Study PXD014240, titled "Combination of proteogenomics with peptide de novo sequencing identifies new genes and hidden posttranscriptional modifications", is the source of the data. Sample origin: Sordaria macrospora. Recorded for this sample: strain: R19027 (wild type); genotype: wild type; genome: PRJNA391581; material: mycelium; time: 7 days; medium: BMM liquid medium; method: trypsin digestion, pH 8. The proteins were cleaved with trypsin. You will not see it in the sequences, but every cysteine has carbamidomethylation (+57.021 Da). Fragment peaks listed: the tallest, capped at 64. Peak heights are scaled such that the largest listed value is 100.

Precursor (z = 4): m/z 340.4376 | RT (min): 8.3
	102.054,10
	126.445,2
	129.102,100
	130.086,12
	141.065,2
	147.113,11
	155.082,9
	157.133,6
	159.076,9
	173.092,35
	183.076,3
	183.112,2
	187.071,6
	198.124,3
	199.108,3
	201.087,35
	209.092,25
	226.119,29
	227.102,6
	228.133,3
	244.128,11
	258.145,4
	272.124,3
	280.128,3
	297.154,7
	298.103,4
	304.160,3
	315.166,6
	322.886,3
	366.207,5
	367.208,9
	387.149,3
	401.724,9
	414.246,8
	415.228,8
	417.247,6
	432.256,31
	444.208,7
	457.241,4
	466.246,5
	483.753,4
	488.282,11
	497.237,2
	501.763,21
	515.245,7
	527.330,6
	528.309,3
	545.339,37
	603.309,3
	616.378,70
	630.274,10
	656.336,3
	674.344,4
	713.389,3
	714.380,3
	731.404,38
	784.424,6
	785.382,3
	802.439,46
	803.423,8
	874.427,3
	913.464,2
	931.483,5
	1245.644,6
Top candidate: LDKAEADAIREK, 99%
Elemental formula: C57H99N17O21
Calculated monoisotopic mass: 1357.7201 Da
Cleavages seen: 9 of 11
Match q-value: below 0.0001
Precursor neutral mass: 1357.721 Da
Order taken from the database: D2-K3, R10-E11
Annotated peaks:
- y1, 147.113
- y3, 432.256
- y4, 545.339
- y5, 616.378
- y6, 731.404
- y6++, 366.207
- y7, 802.439
- y7++, 401.724
- y8, 931.483
- y8++, 466.246
- y9++, 501.763
- y11, 1245.644
- y1-H2O, 129.102
- y1-NH3, 130.086
- y2-H2O, 258.145
- y3-H2O, 414.246
- y3-NH3, 415.228
- y4-H2O, 527.330
- y4-NH3, 528.309
- y6-H2O, 713.389
- y6-NH3, 714.380
- y7-H2O, 784.424
- y8-H2O, 913.464
- y8-H2O++, 457.241
- internal-AD-CO, 159.076
- internal-AE-CO, 173.092
- internal-AE-H2O, 183.076
- internal-AD, 187.071
- internal-AE, 201.087
- internal-DK, 244.128
- internal-AEA, 272.124
- internal-DKA, 315.166
- internal-AEAD, 387.149
- internal-DKAE, 444.208
- imm. E, 102.054